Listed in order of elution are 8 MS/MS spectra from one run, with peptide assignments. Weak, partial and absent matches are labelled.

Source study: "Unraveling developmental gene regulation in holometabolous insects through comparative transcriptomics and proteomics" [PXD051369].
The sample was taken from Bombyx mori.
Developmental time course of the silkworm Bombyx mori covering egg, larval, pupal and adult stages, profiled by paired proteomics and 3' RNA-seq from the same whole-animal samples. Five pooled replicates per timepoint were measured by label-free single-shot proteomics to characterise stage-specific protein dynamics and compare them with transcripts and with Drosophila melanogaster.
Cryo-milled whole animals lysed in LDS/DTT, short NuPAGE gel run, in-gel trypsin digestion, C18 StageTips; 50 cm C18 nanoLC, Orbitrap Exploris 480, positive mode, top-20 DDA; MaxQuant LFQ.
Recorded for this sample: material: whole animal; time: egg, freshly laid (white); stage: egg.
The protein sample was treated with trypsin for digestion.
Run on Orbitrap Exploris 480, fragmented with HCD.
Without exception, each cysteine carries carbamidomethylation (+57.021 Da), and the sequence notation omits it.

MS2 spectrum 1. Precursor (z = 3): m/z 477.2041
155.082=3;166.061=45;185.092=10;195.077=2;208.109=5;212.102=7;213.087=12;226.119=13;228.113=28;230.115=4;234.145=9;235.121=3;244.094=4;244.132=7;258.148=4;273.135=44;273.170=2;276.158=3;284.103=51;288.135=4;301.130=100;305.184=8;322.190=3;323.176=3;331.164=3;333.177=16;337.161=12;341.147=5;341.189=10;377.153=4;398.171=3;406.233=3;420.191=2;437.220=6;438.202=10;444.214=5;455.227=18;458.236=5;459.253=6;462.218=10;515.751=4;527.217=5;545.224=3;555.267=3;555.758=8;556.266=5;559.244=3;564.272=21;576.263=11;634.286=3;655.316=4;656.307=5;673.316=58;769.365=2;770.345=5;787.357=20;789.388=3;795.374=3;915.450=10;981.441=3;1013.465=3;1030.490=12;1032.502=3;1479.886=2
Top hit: no peptide assigned
Seems to contain ions of: YHPDKNPNEGEK/3 at m/z 476.56, with y2 276.158, b2 301.130, y3 333.177, y4 462.218, y5 576.263, y6 673.316, y7 787.357, y8 915.450

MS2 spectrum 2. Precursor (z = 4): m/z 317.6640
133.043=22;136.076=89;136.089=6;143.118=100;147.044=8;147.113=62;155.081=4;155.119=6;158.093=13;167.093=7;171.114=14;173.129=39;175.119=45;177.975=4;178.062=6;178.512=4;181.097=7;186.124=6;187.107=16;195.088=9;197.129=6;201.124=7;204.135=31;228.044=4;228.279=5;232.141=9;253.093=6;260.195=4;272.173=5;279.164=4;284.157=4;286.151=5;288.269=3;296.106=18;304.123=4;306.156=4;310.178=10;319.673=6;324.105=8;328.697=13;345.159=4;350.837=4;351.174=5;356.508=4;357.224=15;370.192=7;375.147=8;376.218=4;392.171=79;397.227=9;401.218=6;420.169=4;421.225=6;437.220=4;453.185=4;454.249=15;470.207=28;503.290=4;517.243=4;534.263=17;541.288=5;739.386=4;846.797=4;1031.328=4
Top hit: SICNHVRPER
How sure: 0.99
Mods: only the fixed ones; Intensity explained: 23%; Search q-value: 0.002
Marked peaks:
- y1, 175.119
- y3, 401.218
- y4²⁺, 279.164
- y5²⁺, 328.697
- y6²⁺, 397.227
- y7²⁺, 454.249
- y8²⁺, 534.263
- y8³⁺, 356.508
- b2, 201.124
- y1-NH3, 158.093
- y2-H2O, 286.151
- a2, 173.129
- imm C(cam), 133.043

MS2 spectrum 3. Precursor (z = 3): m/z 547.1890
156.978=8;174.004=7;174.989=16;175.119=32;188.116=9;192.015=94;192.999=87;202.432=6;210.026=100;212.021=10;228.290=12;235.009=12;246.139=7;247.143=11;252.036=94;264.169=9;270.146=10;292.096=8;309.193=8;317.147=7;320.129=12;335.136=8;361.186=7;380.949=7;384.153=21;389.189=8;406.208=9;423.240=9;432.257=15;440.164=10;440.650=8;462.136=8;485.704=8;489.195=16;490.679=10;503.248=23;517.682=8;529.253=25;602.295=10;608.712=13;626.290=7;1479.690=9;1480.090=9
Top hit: no confident match

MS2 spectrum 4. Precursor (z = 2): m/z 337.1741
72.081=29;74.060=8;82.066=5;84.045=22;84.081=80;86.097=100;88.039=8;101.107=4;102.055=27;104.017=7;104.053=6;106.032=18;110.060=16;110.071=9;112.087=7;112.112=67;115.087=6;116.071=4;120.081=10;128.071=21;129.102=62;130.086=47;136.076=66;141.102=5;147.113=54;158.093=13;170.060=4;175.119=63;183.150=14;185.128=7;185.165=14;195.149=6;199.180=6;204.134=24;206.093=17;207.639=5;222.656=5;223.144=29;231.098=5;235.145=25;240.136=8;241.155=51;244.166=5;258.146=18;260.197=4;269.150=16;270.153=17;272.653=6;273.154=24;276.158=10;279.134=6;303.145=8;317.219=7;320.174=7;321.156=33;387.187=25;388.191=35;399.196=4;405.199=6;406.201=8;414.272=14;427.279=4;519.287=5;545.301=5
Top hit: none found

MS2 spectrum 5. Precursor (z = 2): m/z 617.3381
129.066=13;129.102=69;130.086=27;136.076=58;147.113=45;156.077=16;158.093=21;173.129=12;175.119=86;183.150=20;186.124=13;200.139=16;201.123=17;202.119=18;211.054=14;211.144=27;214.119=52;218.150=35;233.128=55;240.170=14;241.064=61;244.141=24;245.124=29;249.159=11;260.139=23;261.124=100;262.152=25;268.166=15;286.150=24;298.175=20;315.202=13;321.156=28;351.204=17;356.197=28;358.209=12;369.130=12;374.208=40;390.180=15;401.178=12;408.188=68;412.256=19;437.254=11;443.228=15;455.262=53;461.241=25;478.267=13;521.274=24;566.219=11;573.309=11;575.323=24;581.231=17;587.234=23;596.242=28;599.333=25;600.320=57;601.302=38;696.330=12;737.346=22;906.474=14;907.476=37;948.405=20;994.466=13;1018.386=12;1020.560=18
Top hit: not identified

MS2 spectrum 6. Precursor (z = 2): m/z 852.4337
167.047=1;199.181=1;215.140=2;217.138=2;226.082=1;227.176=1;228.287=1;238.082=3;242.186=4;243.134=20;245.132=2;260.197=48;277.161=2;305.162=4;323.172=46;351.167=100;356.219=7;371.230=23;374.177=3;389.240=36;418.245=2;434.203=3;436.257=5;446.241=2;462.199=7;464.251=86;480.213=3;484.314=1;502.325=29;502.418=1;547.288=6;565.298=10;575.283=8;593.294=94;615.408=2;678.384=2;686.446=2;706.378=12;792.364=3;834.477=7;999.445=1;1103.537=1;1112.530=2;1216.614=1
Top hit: no reliable match

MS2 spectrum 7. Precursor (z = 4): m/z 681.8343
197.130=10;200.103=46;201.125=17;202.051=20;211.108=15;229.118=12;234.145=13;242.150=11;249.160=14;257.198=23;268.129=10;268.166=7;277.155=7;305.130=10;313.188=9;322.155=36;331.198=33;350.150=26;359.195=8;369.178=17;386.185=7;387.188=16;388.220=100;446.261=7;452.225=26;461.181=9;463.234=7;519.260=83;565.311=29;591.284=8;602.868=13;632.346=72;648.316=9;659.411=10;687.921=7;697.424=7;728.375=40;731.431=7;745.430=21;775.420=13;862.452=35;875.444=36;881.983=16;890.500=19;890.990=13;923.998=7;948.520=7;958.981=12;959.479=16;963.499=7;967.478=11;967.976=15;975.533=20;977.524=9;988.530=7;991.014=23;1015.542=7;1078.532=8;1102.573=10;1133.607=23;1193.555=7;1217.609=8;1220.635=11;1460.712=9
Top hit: no confident match

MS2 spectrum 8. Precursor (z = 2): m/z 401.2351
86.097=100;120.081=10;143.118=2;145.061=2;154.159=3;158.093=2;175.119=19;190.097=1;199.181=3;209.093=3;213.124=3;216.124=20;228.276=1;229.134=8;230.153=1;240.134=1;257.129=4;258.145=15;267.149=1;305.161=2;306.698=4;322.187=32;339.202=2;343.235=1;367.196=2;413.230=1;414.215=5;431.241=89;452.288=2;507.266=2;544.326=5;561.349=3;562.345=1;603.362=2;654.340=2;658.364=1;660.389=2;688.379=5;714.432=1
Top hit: none found